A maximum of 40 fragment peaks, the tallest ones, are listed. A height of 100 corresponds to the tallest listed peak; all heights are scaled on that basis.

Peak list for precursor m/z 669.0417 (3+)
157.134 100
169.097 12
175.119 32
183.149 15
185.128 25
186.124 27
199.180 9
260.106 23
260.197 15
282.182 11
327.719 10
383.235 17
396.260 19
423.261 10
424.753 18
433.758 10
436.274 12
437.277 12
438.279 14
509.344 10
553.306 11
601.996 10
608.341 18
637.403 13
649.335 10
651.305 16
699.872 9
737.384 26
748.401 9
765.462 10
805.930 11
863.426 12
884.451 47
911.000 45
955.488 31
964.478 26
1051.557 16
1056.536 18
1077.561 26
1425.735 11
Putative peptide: ALPLK[+57.0215]LQQTAFENAYLK
Chance of being right: 0.90
Modifications: carbamidomethylation on K5 | Molecular formula: C93H149N23O26 | Mass error: -0.6 ppm | Explained intensity: 54% | Bonds covered: 11 of 16 | Taxon: Homo sapiens | Residues whose order the peaks leave open: A1-L2, L6-Q8, N13-A14, L16-K17
Peak annotations: a2 = 157.134; b2 = 185.128; y2 = 260.197; b3 = 282.182; PLK[+57.0215] internal = 396.260; y3 = 423.261; LPLK[+57.0215] internal = 509.344; y5 = 608.341; PLK[+57.0215]LQ internal = 637.403; y6 = 737.384; PLK[+57.0215]LQQ internal = 765.462; y13++ = 805.930; y7 = 884.451; y15++ = 911.000; y8 = 955.488; y9 = 1056.536; y12 = 1425.735

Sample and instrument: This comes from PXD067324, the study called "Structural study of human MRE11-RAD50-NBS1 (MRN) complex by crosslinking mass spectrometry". The sample derives from Homo sapiens. Experimental condition: material: purified recombinant MRN complex with ATM and DNA; strain: Expi293F (expression host); treatment: BS3 crosslinking with 80 bp dsDNA, ATP and ATM; extract: in-gel trypsin digest. Protease used: trypsin. Instrument used: Orbitrap Exploris 480. Fragments with a clear isotope pattern were recalculated as singly charged ions.